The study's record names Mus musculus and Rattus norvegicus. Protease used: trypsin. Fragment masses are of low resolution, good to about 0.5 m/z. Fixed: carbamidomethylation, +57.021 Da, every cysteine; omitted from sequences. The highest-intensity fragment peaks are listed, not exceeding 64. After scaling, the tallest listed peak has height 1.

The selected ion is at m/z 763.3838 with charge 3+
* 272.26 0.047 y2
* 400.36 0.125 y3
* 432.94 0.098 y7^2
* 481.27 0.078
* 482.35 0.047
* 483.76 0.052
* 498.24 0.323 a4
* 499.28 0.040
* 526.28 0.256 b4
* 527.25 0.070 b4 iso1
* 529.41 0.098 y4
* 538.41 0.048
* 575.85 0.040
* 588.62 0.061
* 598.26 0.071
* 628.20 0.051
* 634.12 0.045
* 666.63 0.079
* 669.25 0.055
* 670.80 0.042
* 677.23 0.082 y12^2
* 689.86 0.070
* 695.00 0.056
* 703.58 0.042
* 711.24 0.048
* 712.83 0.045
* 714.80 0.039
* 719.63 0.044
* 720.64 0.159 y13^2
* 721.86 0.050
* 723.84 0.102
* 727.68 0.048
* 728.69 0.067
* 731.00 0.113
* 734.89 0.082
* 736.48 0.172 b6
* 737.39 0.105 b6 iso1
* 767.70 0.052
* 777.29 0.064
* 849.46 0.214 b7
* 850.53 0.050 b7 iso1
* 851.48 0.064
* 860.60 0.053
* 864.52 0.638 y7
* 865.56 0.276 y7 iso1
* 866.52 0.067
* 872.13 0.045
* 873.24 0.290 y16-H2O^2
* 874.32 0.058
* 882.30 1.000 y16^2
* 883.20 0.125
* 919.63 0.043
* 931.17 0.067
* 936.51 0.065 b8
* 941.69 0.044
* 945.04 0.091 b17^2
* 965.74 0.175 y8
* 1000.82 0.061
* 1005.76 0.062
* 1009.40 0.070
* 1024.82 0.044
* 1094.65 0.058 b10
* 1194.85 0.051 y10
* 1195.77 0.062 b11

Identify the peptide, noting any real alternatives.
[Gln->pyro-Glu]-QYNHPILSSATQTPTHEKPR
Chance of being right: 99%

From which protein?
Protein shisa-6 (Shisa6, Q3UH99, Mus musculus), residues 276 to 295; it is shared, with other genes numbering 1.